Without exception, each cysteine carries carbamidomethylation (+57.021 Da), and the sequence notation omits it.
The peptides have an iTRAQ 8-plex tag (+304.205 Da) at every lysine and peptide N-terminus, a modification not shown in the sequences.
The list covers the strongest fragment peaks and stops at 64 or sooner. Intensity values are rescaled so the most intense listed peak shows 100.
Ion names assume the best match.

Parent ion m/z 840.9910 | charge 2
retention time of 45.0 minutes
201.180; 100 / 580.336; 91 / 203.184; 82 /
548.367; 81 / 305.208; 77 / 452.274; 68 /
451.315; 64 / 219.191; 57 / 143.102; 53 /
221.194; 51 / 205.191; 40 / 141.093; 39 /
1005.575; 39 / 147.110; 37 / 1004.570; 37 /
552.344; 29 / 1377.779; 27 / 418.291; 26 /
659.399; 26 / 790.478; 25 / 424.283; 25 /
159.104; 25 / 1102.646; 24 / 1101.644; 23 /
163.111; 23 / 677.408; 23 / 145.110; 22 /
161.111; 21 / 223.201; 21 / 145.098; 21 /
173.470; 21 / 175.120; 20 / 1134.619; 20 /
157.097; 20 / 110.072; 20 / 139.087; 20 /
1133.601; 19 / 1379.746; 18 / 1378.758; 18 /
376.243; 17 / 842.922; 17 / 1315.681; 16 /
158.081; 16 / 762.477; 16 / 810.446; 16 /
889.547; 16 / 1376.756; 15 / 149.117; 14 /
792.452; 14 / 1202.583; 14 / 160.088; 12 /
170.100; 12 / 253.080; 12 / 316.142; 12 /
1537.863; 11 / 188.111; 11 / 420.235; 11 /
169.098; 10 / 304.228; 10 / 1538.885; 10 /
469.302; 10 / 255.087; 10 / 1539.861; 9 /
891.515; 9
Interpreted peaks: 451.315 -> y1 +K, 548.367 -> y2 +P, 677.408 -> y3 +E, 792.452 -> y4 +D, 891.515 -> y5 +V, 1101.644 -> y7 +PL, 452.274 -> b1 +F, 580.336 -> b2 +Q, 790.478 -> b4 +PL, 889.547 -> b5 +V, 1004.570 -> b6 +D, 1133.601 -> b7 +E, 659.399 -> y3-H2O, 424.283 -> a1, 552.344 -> a2, 762.477 -> a4, 1005.575 -> b6 iso1, 1102.646 -> y7 iso1
Sequence: FQPLVDEPK (99%)
Molecular formula: C64[13C]14H125N17[15N]2O21
Mass error: -2.0 ppm
Share of listed intensity explained: 36%
Bonds covered: 7 of 8
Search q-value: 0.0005

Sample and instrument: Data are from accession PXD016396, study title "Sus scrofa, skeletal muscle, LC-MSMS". Species sampled: Sus scrofa domesticus. Experimental condition: run type: fraction series; strain: Duroc x Landrace x Large White crossbred; material: longissimus dorsi skeletal muscle; multiplexed diets: control (1.31% lysine), lysine deficiency (0.83% lysine), lysine rescue, pooled reference; fraction: 10. The digest was prepared with trypsin. Instrument used: Orbitrap Fusion. Fragmentation used: HCD.